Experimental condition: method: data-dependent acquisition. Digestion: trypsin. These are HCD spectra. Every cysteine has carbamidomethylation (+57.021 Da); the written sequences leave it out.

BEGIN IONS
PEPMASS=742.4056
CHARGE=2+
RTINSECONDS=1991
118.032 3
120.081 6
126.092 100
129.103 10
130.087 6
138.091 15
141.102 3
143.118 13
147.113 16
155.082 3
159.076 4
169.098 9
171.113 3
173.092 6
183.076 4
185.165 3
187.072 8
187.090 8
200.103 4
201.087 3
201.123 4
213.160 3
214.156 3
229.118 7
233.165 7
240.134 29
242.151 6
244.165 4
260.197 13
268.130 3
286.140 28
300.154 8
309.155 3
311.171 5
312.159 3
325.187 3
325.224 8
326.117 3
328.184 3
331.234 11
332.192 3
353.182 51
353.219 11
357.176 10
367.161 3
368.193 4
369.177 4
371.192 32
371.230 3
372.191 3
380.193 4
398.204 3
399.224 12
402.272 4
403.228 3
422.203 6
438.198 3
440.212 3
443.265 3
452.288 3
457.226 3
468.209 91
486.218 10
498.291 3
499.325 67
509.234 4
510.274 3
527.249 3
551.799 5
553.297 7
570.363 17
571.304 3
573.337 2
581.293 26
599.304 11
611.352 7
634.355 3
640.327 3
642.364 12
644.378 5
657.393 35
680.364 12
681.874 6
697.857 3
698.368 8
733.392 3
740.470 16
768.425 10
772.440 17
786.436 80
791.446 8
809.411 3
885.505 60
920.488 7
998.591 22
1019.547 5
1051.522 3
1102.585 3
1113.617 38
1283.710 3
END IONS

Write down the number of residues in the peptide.
It contains 14 residues.

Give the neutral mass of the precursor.
Using (m/z − 1.00728) × 2, the mass is 1482.797 Da.

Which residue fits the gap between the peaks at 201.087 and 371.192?
They sit 170.105 apart, and that matches lysine (K) with acetylation (residue mass 170.106).

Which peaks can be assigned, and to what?
ion	m/z
imm. K(ac)-NH3	126.092
y1-H2O	129.103
y1-NH3	130.087
int AP-CO	141.102
imm. K(ac)	143.118
y1	147.113
int SA	159.076
int AP	169.098
a2	173.092
b2-H2O	183.076
int LV-CO	185.165
b2	201.087
int DL-CO	201.123
int LV	213.160
int AK[Acetyl]-CO	214.156
int DL	229.118
int APA	240.134
int AK[Acetyl]	242.151
y2	260.197
int K[Acetyl]D	286.140
int APAA	311.171
int DLV	328.184
y3	331.234
b3-H2O	353.182
int PAAL	353.219
int AK[Acetyl]D	357.176
b3	371.192
int K[Acetyl]DL	399.224
y4	402.272
int DLVE	457.226
b4-H2O	468.209
b4	486.218
int K[Acetyl]DLV	498.291
y5	499.325
y6	570.363
b5-H2O	581.293
b5	599.304
y12++	642.364
y7	657.393
b6-H2O	680.364
b6	698.368
parent-H2O++	733.392
y8-H2O	768.425
y8	786.436
b7-H2O	809.411
y9	885.505
y10	998.591
y11	1113.617

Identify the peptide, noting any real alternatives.
EAK[Acetyl]DLVESAPAALK
Confidence: high

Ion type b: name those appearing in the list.
b2, b3, b4, b5 and b6.

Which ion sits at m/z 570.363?
The identity of the m/z 570.363 peak is y6: the last 6 residues (APAALK), charge 1+.

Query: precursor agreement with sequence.
Calc. m/z 742.4038, error +2.5 ppm.

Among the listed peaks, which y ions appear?
y1, y2, y3, y4, y5, y6, y7, y8, y9, y10, y11 and y12.